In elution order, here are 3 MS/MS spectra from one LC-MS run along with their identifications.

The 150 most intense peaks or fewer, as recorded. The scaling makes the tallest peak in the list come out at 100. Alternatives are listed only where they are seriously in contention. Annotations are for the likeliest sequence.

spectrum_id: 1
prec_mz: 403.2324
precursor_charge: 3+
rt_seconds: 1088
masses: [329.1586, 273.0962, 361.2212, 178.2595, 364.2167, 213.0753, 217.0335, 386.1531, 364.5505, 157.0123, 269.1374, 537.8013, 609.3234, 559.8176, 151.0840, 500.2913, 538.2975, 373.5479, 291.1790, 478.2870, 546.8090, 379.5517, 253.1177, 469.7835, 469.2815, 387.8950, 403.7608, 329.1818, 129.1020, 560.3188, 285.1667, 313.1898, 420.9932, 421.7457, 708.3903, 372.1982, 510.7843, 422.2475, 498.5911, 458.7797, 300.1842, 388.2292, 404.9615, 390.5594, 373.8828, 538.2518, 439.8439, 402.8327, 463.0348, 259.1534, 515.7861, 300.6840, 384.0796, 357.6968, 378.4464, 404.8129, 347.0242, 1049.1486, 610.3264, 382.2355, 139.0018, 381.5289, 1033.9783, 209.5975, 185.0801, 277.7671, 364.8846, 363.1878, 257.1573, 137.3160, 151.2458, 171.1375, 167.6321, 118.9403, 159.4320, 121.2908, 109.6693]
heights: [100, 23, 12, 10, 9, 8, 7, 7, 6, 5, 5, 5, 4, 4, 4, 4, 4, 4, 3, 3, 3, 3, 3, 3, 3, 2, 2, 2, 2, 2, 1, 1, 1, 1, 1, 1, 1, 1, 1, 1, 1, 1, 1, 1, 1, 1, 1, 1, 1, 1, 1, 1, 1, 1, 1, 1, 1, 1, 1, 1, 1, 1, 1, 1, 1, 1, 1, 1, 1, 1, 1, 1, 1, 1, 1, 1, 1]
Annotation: 253.1177 [y2] | 285.1667 [b2] | 291.1790 [b5-H2O(2+)] | 300.1842 [b5(2+)] | 357.6968 [b6(2+)] | 372.1982 [b3] | 421.7457 [b7(2+)] | 422.2475 [b7(2+) M+1] | 469.2815 [b8-H2O(2+)] | 469.7835 [b8-H2O(2+) M+1] | 478.2870 [b8(2+)] | 500.2913 [b4] | 559.8176 [b9(2+)] | 560.3188 [b9(2+) M+1] | 609.3234 [y5] | 610.3264 [y5 M+1] | 708.3903 [y6]
What it could be:
1) RQSKVDKLYA, probability 90%
Matched intensity: 13%

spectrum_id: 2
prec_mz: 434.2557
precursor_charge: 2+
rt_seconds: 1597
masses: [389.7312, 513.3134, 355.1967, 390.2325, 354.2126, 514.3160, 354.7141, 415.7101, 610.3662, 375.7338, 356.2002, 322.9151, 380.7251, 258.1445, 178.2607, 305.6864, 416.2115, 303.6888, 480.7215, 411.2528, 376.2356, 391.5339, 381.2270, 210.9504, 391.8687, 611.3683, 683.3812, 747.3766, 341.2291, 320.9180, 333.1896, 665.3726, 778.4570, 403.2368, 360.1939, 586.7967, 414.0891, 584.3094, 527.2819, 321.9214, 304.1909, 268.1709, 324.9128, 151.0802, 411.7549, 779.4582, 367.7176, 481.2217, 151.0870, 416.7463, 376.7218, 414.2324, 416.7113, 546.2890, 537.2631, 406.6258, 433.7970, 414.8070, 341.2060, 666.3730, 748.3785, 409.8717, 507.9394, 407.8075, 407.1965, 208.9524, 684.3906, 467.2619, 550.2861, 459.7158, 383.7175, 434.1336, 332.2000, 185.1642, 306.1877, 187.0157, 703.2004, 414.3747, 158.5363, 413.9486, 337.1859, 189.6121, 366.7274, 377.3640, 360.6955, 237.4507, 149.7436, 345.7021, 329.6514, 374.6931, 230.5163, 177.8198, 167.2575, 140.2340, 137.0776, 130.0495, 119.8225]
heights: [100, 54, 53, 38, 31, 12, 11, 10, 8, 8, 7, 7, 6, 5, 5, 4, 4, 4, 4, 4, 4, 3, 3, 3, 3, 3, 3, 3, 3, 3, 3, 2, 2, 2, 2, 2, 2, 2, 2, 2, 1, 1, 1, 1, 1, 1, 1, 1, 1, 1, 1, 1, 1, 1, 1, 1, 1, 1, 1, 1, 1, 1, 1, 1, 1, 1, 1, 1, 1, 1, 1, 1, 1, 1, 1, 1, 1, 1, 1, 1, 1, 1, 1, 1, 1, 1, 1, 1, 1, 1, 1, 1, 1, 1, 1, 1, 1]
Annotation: 258.1445 [y3] | 305.6864 [b6(2+)] | 306.1877 [b6(2+) M+1] | 333.1896 [y7-H2O(2+)] | 337.1859 [y4-H2O] | 341.2291 [b3] | 345.7021 [b7-NH3(2+)] | 354.2126 [b7(2+)] | 354.7141 [b7(2+) M+1] | 355.1967 [y4] | 356.2002 [y4 M+1] | 380.7251 [b8-H2O(2+)] | 381.2270 [b8-H2O(2+) M+1] | 389.7312 [b8(2+)] | 390.2325 [b8(2+) M+1] | 513.3134 [b5] | 514.3160 [b5 M+1] | 527.2819 [y6] | 610.3662 [b6] | 611.3683 [b6 M+1] | 665.3726 [y7-H2O] | 666.3730 [y7-H2O M+1] | 683.3812 [y7] | 684.3906 [y7 M+1] | 778.4570 [b8] | 779.4582 [b8 M+1]
What it could be:
1) ALRTAPPAA, probability 99%
Matched intensity: 76%

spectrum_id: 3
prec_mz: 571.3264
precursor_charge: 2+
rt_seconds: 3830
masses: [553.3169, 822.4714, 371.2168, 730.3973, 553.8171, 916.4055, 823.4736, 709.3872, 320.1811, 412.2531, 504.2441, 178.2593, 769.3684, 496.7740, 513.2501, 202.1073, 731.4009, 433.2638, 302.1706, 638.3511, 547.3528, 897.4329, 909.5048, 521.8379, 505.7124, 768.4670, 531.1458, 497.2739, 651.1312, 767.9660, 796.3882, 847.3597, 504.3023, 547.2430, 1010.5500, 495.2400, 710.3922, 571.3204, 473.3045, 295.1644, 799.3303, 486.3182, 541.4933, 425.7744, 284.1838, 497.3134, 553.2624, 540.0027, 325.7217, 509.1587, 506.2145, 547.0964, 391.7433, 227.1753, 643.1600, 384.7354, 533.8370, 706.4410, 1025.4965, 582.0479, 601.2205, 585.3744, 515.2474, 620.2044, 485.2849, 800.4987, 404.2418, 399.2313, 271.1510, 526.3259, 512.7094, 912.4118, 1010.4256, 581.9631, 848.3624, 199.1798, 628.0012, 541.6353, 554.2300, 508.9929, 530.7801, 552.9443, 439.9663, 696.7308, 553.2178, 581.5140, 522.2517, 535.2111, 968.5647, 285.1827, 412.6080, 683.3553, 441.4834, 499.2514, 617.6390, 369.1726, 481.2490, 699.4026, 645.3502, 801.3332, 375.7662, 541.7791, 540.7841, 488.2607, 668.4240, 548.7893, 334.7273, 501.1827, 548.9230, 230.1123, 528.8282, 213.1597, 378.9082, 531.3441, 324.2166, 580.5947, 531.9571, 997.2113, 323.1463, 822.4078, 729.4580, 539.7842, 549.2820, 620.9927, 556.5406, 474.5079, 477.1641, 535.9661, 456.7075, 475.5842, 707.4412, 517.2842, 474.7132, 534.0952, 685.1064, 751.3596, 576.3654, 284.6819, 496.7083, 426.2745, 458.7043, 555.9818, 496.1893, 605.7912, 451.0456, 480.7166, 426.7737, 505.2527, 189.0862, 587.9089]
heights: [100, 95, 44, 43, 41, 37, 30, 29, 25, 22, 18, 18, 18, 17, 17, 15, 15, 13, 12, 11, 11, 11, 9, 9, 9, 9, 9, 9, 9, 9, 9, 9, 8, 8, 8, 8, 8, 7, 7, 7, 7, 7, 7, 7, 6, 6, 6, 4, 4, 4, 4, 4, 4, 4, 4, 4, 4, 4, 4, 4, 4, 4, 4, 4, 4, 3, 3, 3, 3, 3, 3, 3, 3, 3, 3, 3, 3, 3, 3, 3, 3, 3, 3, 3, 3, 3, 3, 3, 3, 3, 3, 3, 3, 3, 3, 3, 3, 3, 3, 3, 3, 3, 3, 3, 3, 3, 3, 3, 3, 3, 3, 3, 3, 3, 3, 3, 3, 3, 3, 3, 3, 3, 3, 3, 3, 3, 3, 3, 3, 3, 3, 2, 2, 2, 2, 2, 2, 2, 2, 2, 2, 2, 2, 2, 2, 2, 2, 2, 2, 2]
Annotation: 213.1597 [b2] | 302.1706 [y3-H2O] | 320.1811 [y3] | 412.2531 [b4] | 433.2638 [y4] | 504.3023 [y5] | 638.3511 [b6] | 709.3872 [b7] | 710.3922 [b7 M+1] | 730.3973 [y7] | 731.4009 [y7 M+1] | 822.4714 [b8] | 823.4736 [b8 M+1] | 909.5048 [b9] | 1010.5500 [b10]
What it could be:
1) VLAQPEAISTI, probability 99%
Matched intensity: 29%

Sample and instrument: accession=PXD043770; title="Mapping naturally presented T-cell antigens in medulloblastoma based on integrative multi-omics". The sample originates from Homo sapiens. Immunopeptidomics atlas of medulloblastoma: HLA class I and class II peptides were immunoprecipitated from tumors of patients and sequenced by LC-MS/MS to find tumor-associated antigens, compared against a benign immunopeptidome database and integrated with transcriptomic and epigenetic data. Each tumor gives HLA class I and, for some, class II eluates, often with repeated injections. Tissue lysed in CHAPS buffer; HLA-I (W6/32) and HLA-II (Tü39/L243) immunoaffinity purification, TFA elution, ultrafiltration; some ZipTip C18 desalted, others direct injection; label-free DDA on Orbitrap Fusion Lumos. Sample details: material: brain tumor tissue; clinical group: medulloblastoma; extract: HLA class I immunoprecipitation (W6/32). These are peptides measured without any protease digest. Fragmentation by CID; spectra measured on Orbitrap Fusion Lumos.